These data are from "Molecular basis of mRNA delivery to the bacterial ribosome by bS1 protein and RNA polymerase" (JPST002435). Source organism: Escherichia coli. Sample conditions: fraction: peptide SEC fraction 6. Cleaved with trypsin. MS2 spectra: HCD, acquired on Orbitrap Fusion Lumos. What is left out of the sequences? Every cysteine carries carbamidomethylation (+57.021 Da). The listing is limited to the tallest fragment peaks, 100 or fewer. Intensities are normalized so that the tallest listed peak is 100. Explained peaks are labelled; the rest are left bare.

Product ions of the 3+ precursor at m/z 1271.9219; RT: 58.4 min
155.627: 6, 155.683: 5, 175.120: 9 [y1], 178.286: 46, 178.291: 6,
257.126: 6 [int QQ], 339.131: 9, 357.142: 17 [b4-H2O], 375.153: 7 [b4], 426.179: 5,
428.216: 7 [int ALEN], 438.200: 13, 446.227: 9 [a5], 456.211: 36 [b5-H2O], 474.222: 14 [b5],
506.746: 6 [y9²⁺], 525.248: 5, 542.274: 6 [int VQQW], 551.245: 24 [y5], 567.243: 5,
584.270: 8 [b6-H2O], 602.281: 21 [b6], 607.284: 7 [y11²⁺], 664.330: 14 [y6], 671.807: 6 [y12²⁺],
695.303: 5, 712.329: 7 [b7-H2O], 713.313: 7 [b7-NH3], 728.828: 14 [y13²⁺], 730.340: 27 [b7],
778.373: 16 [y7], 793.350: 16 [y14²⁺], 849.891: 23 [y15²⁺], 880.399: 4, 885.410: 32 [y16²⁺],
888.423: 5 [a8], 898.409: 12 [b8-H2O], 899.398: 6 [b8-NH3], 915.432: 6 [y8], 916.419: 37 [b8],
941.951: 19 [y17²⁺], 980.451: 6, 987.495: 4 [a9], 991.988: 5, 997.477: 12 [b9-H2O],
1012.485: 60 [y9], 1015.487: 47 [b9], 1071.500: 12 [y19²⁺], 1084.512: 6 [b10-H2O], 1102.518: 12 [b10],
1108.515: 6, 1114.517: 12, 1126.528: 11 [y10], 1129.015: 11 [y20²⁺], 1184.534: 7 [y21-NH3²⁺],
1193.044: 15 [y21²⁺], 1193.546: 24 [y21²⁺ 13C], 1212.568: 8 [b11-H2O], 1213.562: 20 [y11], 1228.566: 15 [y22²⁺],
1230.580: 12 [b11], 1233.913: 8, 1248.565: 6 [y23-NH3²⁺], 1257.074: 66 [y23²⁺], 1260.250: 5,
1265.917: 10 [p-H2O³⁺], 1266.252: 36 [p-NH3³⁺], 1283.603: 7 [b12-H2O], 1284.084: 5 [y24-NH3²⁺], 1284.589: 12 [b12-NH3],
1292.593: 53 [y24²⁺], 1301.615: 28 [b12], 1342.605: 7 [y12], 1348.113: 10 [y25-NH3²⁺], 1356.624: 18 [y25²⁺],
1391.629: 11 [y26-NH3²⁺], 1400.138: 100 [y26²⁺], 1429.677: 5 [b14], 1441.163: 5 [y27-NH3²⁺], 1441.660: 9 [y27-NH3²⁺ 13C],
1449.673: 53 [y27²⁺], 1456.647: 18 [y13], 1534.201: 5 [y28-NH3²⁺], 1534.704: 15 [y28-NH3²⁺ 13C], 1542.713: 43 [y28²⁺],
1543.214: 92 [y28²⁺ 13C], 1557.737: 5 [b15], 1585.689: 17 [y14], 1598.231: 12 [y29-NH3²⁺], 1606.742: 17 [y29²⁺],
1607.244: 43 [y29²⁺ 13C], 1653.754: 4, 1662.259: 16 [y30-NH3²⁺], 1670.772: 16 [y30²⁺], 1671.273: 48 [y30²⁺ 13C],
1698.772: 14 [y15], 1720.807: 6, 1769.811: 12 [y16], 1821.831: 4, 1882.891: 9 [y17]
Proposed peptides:
#1 N(+0.98)GTTVQQWVSQAGAQDCVLALENESNPHNLGGMMR [near certain, 99%]
Mods: deamidation on N1; Calculated monoisotopic mass: 3812.7305 Da; Precursor mass error: +3.5 ppm; Cleavages seen: 27 of 34; Protein: Uncharacterized tRNA/rRNA methyltransferase YfiF (yfiF, P0AGJ6); Neutral mass: 3812.744 Da; Residues whose order the peaks leave open: N1-T4, C17-V18, G31-M34